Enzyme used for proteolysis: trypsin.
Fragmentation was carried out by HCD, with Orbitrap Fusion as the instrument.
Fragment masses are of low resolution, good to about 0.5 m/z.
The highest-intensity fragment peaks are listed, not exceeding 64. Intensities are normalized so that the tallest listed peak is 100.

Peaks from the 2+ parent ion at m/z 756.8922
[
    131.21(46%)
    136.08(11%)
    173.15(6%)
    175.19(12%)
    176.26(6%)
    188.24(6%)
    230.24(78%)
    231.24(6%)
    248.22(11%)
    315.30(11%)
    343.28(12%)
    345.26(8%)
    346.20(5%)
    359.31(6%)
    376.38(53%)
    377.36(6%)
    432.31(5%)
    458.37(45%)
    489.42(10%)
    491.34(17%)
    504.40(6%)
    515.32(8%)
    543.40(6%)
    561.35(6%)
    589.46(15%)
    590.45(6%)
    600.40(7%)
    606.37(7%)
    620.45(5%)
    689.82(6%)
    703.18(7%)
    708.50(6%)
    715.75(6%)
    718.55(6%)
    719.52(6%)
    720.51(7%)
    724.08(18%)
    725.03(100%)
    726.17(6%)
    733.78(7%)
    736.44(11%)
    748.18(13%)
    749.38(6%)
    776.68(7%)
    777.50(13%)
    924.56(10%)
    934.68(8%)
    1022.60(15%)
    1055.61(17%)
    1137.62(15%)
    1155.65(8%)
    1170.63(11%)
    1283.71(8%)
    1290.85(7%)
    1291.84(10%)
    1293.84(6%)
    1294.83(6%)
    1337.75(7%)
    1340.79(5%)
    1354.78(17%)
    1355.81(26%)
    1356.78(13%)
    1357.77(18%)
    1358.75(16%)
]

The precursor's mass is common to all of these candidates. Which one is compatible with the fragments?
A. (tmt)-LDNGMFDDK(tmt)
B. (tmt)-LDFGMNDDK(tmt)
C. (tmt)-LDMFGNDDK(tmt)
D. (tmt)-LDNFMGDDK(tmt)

Option C: (tmt)-LDMFGNDDK(tmt).

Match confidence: 99%
Ions assigned:
y1	376.38
b2	458.37
y7	1055.61
y2	491.34
b8	1137.62
b7	1022.60
b3	589.46
y5	777.50
precursor-H2O++	748.18
b1	343.28
a1	315.30
b4	736.44
y8	1170.63
y6	924.56
y3	606.37
y4	720.51
a3	561.35
y1 M+1	377.36
y1-NH3	359.31
b3 M+1	590.45
a4	708.50
b4-H2O	718.55